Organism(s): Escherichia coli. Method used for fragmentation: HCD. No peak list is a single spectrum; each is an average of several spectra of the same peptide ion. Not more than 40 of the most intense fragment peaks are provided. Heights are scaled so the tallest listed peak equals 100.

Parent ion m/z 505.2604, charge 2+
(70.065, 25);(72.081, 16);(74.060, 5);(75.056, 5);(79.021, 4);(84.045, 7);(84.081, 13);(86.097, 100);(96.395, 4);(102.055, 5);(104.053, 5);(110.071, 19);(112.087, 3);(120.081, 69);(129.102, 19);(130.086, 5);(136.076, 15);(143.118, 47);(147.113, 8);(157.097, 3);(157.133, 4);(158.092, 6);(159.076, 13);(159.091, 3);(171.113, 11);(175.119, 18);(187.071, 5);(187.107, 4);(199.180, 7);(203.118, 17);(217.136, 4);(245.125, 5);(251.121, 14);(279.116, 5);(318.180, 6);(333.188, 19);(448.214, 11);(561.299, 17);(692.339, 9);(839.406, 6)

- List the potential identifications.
  GIFMIDASR 0.99

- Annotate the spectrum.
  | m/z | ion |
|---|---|
| 86.10 | Imm-L/I |
| 104.05 | Imm-M |
| 112.09 | Imm-R-NH3 |
| 120.08 | Imm-F |
| 143.12 | a2 |
| 158.09 | y1-NH3 |
| 159.08 | int. AS |
| 171.11 | b2 |
| 175.12 | y1 |
| 187.07 | int. DA |
| 245.13 | y2-NH3 |
| 251.12 | int. FM-CO |
| 279.12 | int. FM |
| 318.18 | b3 |
| 333.19 | y3 |
| 448.21 | y4 |
| 561.30 | y5 |
| 692.34 | y6 |
| 839.41 | y7 |

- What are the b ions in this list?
  b2 and b3.

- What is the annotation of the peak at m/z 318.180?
  Peak m/z 318.180 -> b3: the first 3 residues (GIF), charge 1+.

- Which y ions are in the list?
  y1, y3, y4, y5, y6 and y7.

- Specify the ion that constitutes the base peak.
  Identity of m/z 86.097: Imm-L/I - the immonium ion of leucine or isoleucine.